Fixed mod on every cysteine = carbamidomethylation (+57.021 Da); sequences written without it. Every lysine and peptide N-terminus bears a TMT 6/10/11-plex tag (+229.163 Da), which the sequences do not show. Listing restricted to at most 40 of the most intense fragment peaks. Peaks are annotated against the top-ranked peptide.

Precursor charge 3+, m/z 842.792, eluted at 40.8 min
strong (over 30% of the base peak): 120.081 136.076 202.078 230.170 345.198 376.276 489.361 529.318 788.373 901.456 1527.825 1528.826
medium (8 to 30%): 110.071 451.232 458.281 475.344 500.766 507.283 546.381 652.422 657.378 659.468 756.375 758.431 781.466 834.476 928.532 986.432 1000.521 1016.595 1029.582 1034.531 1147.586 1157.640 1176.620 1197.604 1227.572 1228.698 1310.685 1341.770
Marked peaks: 376.276 [y1+] | 475.344 [y2+] | 546.381 [y3+] | 659.468 [y4+] | 1016.595 [y8+] | 788.373 [b6+] | 901.456 [b7+] | 1000.521 [b8+] | 1147.586 [b9+] | 120.081 [Imm-F] | 136.076 [Imm-Y] | 230.170 [intact tag]
Putative peptide: NSADGNIVFLSYGANDLAVK, fairly high, 90%
Modified residues: only the fixed ones | Chemical formula: C107[13C]8H182N26[15N]2O35 | Share of listed intensity explained: 40% | Cleavages seen: 9 of 19 | Protein: SGNH/GDSL hydrolase family protein (EU348_03140, A0A411DIN0) | Protein positions: 73-92 | Residues the ladder does not order: N1-N6, L10-Y12, G13-D16

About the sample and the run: In terms of species, the sample is from Chryseobacterium sp. P567. Experimental condition: strain: WX1; material: cells; time: 24 h; medium: doxycycline degradation medium. Digest: trypsin. Mass spectrometer Orbitrap Exploris 480, fragmentation HCD.